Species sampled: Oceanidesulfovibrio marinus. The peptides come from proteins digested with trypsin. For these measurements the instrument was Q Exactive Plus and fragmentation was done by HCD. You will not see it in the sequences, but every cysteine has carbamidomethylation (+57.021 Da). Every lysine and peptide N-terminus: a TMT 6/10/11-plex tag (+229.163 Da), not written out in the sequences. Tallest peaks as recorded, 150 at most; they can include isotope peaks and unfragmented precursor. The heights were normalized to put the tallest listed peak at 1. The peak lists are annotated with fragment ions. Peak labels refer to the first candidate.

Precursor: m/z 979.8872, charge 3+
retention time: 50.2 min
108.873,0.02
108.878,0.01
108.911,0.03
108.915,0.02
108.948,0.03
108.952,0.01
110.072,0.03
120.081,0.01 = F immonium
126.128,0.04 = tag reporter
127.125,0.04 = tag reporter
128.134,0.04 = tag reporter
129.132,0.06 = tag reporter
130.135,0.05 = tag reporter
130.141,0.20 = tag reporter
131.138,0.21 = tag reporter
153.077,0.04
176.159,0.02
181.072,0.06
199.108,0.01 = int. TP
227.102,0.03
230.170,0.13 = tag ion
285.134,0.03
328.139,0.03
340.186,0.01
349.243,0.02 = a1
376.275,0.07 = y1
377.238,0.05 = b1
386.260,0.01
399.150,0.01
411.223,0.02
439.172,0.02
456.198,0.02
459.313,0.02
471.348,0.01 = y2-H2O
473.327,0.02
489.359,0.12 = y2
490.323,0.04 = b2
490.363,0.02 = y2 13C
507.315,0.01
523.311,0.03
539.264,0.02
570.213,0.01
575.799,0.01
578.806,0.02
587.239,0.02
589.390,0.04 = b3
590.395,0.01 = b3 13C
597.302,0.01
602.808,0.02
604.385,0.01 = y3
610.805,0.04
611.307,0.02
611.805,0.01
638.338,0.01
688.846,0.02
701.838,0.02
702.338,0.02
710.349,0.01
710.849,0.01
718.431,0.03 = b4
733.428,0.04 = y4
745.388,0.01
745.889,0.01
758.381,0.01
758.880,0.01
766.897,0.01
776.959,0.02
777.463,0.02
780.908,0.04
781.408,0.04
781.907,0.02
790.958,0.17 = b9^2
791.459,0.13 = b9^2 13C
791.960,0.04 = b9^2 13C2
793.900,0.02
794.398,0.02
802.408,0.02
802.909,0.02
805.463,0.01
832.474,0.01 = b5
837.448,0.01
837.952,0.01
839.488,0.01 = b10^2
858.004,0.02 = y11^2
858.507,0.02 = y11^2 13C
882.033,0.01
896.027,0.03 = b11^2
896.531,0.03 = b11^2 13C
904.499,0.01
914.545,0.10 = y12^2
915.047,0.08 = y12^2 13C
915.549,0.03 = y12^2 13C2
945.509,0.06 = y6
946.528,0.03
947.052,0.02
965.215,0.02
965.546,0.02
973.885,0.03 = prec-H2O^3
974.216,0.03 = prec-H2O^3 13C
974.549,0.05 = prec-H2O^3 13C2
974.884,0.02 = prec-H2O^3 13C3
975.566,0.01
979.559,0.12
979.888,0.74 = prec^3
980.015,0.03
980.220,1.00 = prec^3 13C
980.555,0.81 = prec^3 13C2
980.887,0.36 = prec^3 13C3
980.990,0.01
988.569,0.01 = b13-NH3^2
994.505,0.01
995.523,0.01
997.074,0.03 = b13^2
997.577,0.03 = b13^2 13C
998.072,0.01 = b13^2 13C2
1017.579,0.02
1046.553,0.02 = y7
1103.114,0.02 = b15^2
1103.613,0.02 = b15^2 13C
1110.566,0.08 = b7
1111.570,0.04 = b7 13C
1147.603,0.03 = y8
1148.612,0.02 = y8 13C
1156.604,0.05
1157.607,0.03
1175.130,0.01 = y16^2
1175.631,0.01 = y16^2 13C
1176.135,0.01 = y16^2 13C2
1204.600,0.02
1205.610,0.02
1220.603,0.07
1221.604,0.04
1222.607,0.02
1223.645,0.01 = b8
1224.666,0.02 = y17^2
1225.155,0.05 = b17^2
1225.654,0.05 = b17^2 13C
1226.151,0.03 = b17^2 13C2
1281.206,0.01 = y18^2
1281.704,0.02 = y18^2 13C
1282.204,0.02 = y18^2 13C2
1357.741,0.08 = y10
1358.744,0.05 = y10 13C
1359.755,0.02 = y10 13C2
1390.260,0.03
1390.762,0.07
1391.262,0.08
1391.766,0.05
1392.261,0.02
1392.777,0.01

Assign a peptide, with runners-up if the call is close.
FLVENYDIKPITTPDEDLK (confidence 0.99)

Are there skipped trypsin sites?
Missed cleavages: none.